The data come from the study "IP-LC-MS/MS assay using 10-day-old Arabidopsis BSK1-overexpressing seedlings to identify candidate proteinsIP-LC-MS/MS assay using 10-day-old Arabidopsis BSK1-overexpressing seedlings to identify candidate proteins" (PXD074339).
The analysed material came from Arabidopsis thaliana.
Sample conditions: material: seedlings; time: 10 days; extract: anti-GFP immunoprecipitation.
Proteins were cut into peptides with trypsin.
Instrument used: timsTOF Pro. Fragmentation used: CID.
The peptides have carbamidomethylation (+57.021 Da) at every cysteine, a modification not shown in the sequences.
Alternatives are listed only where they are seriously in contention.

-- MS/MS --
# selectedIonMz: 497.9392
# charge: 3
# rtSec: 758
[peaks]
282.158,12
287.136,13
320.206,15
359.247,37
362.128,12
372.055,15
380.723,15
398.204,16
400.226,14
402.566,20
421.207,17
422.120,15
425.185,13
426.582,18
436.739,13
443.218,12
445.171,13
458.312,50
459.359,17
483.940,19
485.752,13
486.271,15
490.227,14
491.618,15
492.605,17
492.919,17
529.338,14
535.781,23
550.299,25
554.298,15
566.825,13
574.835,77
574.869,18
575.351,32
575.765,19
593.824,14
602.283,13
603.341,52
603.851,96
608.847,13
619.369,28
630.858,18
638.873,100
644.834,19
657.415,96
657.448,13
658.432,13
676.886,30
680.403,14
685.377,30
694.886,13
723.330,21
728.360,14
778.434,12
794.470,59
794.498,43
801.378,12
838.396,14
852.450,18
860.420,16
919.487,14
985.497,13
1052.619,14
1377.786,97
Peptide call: NTAGPEKHQAVALR [high, 98%]
Mods: none
Calculated monoisotopic mass: 1490.7954 Da
Precursor mass error: +0.3 ppm
Explained intensity: 39%
Order not shown by the fragments: P5-K7, A12-R14
Marked peaks:
b3: 287.136
y3: 359.247
y11^3: 402.566
y4: 458.312
y5: 529.338
y10^2: 574.835
y11^2: 603.341
y12^2: 638.873
y6: 657.415
y7: 794.470
y13: 1377.786